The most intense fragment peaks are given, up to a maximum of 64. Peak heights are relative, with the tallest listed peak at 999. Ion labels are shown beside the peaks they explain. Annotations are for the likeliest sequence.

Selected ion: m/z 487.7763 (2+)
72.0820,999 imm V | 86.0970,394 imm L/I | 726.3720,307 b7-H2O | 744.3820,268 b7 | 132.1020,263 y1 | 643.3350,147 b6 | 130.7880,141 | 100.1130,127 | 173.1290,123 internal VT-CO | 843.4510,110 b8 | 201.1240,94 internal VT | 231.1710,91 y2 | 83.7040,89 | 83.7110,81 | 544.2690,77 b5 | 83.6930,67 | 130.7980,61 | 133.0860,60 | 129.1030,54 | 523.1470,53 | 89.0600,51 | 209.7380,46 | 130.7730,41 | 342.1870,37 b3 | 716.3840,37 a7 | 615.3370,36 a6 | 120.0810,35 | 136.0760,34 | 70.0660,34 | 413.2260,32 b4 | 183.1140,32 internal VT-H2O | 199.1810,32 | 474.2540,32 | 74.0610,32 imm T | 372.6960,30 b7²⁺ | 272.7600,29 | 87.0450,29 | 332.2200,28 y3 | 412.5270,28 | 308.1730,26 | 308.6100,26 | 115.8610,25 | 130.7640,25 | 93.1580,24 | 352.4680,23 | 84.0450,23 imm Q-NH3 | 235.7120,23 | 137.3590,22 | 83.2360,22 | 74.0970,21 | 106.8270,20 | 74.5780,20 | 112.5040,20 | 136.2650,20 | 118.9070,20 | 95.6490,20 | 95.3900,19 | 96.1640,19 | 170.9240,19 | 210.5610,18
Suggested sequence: GQRAMVTVL, 0.99
Molecular formula: C41H75N13O12S; Calculated monoisotopic mass: 973.5379 Da; Matched intensity: 67%; Cleavages seen: 6 of 8; Source protein: Integrin alpha-IIb (ITGA2B, P08514)

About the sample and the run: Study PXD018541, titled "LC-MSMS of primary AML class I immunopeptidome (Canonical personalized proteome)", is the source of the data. This one is from Homo sapiens. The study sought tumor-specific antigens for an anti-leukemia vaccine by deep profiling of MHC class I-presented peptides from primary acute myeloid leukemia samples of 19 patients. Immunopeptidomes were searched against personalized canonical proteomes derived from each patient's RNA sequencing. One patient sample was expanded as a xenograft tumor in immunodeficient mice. Sample conditions: material: leukemic blasts; clinical group: acute myeloid leukemia; extract: MHC class I peptides. The experiment did not involve protease digestion of the sample. The peptides were measured on Q Exactive HF.